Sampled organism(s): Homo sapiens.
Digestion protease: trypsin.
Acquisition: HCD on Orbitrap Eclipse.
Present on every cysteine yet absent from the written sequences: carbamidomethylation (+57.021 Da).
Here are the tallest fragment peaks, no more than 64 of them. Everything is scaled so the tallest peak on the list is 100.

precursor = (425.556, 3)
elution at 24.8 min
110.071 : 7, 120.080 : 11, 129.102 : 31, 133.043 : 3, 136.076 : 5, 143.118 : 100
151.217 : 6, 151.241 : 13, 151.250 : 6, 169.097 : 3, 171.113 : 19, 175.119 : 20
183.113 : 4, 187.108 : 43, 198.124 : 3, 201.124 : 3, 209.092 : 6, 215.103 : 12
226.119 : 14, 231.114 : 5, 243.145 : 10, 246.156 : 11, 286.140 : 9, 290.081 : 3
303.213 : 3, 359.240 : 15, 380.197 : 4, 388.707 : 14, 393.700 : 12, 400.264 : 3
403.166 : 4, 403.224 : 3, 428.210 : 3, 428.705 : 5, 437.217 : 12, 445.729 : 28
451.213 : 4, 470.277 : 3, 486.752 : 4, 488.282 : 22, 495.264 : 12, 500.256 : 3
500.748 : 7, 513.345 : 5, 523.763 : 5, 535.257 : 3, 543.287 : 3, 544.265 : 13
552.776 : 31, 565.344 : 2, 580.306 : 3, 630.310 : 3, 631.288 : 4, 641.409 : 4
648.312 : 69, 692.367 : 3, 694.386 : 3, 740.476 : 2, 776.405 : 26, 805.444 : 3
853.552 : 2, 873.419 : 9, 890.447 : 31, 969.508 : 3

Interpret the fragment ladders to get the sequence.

The precursor sits at m/z 425.556 with charge 3+, so the neutral mass is 1273.646 Da.

y ladder (C-terminus first), start = water + proton (19.018):
y1 175.119: +156.101 = R
y2 246.156: +71.037 = A
y3 359.240: +113.084 = L/I
y4 488.282: +129.042 = E
y5 648.312: +160.030 = C(+57.02)
y6 776.405: +128.093 = K
y7 890.447: +114.042 = N
Subtracting the last y ion from MH+: 384.21 = a stretch that the mass alone does not identify

The b-ion series, read from the N-terminus, with a start of 1.007 (one proton):
b2 171.113: +170.106 = tentatively A + V, or G + L/I, order unknown
b3 286.140: +115.027 = D

b 286.140 plus y 890.447 differs from the neutral mass plus two protons by 99.07 = V

Result: [170.106]DVNKCELAR, incomplete where a mass is shown. Leu and Ile weigh the same, so both are written L.

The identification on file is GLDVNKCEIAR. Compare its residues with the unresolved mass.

GL accounts for the 170.106 gap (calc. 170.106).
Whole peptide: calculated 1273.645 Da, measured 1273.646.

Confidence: firm, 99%
Peaks accounted for: 143.118 a2 | 648.312 y5 | 187.108 internal DV-CO | 552.776 y9^2 | 890.447 y7 | 445.729 y7^2 | 776.405 y6 | 488.282 y4 | 175.119 y1 | 171.113 b2 | 359.240 y3 | 388.707 y6^2 | 544.265 y9-NH3^2 | 215.103 internal DV | 495.264 y8^2 | 437.217 y7-NH3^2 | 246.156 y2 | 243.145 internal NK | 873.419 y7-NH3 | 286.140 b3 | 486.752 y8-NH3^2 | 403.166 internal CEI | 380.197 y6-NH3^2 | 631.288 y5-NH3 | 290.081 internal CE | 133.043 immonium C(cam)